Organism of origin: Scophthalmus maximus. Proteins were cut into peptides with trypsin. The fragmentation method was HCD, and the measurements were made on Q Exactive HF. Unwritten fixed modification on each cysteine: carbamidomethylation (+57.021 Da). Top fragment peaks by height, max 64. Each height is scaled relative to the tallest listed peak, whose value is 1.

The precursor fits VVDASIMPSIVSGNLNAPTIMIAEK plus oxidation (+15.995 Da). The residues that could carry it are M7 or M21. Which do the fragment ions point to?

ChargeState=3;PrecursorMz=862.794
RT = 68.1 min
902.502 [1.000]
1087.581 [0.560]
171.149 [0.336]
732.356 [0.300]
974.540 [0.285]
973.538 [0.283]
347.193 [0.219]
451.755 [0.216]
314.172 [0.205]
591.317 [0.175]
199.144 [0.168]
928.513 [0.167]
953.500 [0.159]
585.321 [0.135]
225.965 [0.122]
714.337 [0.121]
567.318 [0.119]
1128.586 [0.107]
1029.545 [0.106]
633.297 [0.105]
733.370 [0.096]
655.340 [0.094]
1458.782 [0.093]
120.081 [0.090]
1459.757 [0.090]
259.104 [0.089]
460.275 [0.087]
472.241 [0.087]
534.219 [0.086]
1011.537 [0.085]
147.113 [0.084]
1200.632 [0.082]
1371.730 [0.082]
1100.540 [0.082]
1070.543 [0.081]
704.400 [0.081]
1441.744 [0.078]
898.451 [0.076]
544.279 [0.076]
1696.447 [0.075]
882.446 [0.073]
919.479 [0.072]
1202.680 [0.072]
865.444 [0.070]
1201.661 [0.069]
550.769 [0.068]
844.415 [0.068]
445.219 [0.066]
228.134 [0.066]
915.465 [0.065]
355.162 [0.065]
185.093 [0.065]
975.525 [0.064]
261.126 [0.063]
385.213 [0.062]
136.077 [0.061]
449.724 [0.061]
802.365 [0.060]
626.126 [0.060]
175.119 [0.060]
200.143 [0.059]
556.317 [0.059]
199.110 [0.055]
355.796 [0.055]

With the modification on M7 there is a fit to b7 at 732.356, y8 at 902.502 and y10 at 1087.581; with it on M21 there is not. The site is M7: VVDASIM[Oxidation]PSIVSGNLNAPTIMIAEK.

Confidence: high
Interpreted peaks: 147.113 [y1], 171.149 [a2], 185.093 [int. PS], 199.110 [int. PT], 199.144 [b2], 228.134 [int. NL], 259.104 [int. SGN], 261.126 [int. IM[Oxidation]], 314.172 [b3], 347.193 [y3], 385.213 [b4], 451.755 [y8²⁺], 460.275 [y4], 472.241 [b5], 556.317 [int. PTIMI], 567.318 [b6-H2O], 585.321 [b6], 591.317 [y5], 704.400 [y6], 732.356 [b7], 902.502 [y8], 919.479 [y18-NH3²⁺], 973.538 [y9], 974.540 [y9 iso1], 1070.543 [y10-NH3], 1087.581 [y10], 1128.586 [b11], 1371.730 [y13], 1441.744 [y14-NH3]